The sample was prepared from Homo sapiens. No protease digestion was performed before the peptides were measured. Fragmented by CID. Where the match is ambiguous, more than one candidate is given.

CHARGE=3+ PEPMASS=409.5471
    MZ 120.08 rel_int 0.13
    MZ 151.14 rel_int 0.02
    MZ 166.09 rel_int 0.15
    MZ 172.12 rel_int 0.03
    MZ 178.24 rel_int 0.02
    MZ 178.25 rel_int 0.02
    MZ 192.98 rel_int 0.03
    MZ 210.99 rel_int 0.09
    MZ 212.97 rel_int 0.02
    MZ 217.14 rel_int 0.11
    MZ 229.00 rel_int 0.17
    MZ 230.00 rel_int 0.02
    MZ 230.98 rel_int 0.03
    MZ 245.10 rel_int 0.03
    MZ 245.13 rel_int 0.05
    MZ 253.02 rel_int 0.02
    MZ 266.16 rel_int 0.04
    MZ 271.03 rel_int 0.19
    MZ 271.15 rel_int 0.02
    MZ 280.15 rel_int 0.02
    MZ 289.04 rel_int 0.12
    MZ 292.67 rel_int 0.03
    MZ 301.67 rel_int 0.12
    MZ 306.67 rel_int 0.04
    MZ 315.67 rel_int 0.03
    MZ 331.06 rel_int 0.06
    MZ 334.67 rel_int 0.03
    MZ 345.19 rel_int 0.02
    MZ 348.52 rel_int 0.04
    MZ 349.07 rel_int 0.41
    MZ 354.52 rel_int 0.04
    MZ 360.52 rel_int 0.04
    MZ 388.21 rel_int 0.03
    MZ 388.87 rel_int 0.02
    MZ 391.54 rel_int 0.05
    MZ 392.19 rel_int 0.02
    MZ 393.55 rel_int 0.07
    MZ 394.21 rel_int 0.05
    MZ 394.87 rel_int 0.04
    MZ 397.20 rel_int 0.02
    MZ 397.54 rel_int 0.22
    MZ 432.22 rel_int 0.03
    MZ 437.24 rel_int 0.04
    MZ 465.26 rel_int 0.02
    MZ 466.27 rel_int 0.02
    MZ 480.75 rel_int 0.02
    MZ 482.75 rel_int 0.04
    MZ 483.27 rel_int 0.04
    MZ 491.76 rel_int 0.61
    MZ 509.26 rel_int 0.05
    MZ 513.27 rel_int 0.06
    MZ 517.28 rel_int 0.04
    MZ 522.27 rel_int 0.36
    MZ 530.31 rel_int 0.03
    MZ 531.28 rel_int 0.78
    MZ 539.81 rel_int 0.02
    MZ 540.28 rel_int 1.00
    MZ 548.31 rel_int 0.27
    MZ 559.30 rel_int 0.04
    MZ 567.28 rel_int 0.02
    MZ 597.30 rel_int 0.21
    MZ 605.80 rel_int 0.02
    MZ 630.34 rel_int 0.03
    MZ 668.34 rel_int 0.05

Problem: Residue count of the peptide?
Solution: Its length is 11 residues.

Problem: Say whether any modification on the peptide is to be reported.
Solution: None to report.

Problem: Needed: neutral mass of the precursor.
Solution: M = (m/z − 1.00728) × 3 = 1225.619 Da.

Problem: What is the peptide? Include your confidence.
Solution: FPRGTASRSTF
Chance of being right: 0.99
Next best: nothing close

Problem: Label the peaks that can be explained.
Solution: imm(F) 120.08 | y1 166.09 | a2 217.14 | b2 245.13 | b5-18(2+) 271.15 | b5(2+) 280.15 | b6-18(2+) 306.67 | b6(2+) 315.67 | y6(2+) 334.67 | int(RST) 345.19 | y10(3+) 360.52 | int(SRST) 432.22 | b8(2+) 437.24 | b9(2+) 480.75 | y9-18(2+) 482.75 | int(PRGTA) 483.27 | b10-18(2+) 522.27 | b10(2+) 531.28 | y10(2+) 540.28 | b5 559.30 | y5 597.30 | b6 630.34 | y6 668.34